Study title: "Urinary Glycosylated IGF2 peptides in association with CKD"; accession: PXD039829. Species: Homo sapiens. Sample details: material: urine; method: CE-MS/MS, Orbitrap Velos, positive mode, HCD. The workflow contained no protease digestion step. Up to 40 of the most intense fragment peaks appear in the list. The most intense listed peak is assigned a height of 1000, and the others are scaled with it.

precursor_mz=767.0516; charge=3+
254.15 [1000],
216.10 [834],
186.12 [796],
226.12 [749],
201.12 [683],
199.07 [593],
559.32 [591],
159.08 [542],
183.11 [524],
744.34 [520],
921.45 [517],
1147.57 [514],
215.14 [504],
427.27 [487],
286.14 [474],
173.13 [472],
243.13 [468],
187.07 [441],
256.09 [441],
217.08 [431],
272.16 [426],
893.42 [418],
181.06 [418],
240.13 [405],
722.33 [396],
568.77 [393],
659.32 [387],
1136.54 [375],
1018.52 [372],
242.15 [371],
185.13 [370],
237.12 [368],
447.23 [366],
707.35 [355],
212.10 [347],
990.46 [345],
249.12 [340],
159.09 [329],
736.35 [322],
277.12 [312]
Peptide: KDSGRDYVSQFEGSALGKQLN [low, 60%]
Observed mass: 2298.133 Da
Peak assignments:
mz,ion
226.12,b2-H2O
559.32,y5
921.45,b8
568.77,b10²⁺
659.32,b6
1136.54,b10
990.46,b9-H2O